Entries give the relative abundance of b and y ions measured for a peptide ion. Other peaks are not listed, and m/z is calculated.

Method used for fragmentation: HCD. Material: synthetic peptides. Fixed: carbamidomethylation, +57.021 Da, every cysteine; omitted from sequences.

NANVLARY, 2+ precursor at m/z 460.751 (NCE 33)
1) add_peak(182.081, 979) y1
2) add_peak(186.087, 539) b2
3) add_peak(300.130, 240) b3
4) add_peak(338.182, 110) y2
5) add_peak(399.199, 110) b4
6) add_peak(409.219, 509) y3
7) add_peak(522.303, 889) y4
8) add_peak(621.372, 599) y5
9) add_peak(735.415, 999) y6
10) add_peak(806.452, 100) y7

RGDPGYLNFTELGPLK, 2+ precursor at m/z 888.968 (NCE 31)
1) add_peak(147.113, 130) y1
2) add_peak(214.130, 20) b2
3) add_peak(260.197, 30) y2
4) add_peak(329.157, 999) b3
5) add_peak(357.250, 250) y3
6) add_peak(414.271, 360) y4
7) add_peak(483.231, 10) b5
8) add_peak(510.749, 40) b9^2+
9) add_peak(527.355, 200) y5
10) add_peak(561.272, 40) b10^2+
11) add_peak(625.794, 10) b11^2+
12) add_peak(646.294, 70) b6
13) add_peak(656.398, 50) y6
14) add_peak(710.846, 30) b13^2+
15) add_peak(757.445, 40) y7
16) add_peak(759.378, 70) b7
17) add_peak(873.421, 90) b8
18) add_peak(904.514, 30) y8
19) add_peak(1018.557, 40) y9
20) add_peak(1020.490, 60) b9
21) add_peak(1121.537, 40) b10
22) add_peak(1131.641, 20) y10
23) add_peak(1250.580, 260) b11
24) add_peak(1363.664, 120) b12
25) add_peak(1420.686, 200) b13
26) add_peak(1448.778, 270) y13
27) add_peak(1630.822, 30) b15

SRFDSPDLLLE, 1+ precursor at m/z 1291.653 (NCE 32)
1) add_peak(244.140, 50) b2
2) add_peak(391.209, 30) b3
3) add_peak(506.236, 909) b4
4) add_peak(593.268, 130) b5
5) add_peak(699.392, 50) y6
6) add_peak(805.348, 999) b7
7) add_peak(918.432, 60) b8
8) add_peak(1031.516, 80) b9
9) add_peak(1144.600, 150) b10

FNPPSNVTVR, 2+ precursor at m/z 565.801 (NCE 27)
1) add_peak(262.119, 90) b2
2) add_peak(386.719, 30) y7^2+
3) add_peak(435.246, 999) y8^2+
4) add_peak(492.267, 10) y9^2+
5) add_peak(772.431, 70) y7
6) add_peak(869.484, 170) y8